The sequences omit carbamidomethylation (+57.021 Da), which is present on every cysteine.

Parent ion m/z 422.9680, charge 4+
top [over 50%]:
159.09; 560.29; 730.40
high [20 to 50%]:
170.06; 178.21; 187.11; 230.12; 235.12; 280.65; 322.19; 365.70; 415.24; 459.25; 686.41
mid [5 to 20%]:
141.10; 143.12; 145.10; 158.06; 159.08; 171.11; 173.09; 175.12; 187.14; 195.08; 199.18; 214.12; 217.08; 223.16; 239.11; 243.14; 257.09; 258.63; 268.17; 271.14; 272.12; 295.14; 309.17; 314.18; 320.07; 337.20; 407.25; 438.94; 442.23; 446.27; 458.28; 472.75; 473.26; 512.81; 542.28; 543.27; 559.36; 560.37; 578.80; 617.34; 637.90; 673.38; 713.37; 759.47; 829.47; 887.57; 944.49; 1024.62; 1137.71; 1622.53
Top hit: WSK[GG]QTDVGITHFR (confidence 99%)
Mods: a diglycine remnant of ubiquitin on K3
Molecular formula: C75H113N23O22
Bond coverage: 9 of 12
Source protein: Pre-mRNA-processing-splicing factor 8 (PRPF8, Q6P2Q9)
Protein's organism: Homo sapiens
Measured neutral mass: 1687.843 Da
Residues whose order the peaks leave open: W1-K3, Q4-T5
Assigned peaks: {"175.12": "y1", "322.19": "y2", "459.25": "y3", "230.12": "y3 2+", "560.29": "y4", "280.65": "y4 2+", "673.38": "y5", "337.20": "y5 2+", "730.40": "y6", "365.70": "y6 2+", "829.47": "y7", "415.24": "y7 2+", "944.49": "y8", "472.75": "y8 2+", "258.63": "b3 2+", "442.23": "y3-NH3", "542.28": "y4-H2O", "543.27": "y4-NH3", "713.37": "y6-NH3", "578.80": "y10-NH3 2+", "143.12": "int. GI-CO", "171.11": "int. GI", "217.08": "int. TD", "239.11": "int. TH", "272.12": "int. DVG", "159.09": "imm. W"}

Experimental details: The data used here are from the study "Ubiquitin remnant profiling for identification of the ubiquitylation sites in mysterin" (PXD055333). This sample is of Homo sapiens origin. The sample: strain: HEK293T; material: cells; genotype: mysterin RING finger and ATPase mutant (H4014N/K2426A/K2775A) overexpression; extract: K-ε-GG ubiquitin remnant peptide enrichment. The digestion used trypsin. For these measurements the instrument was Orbitrap Fusion Lumos and fragmentation was done by HCD.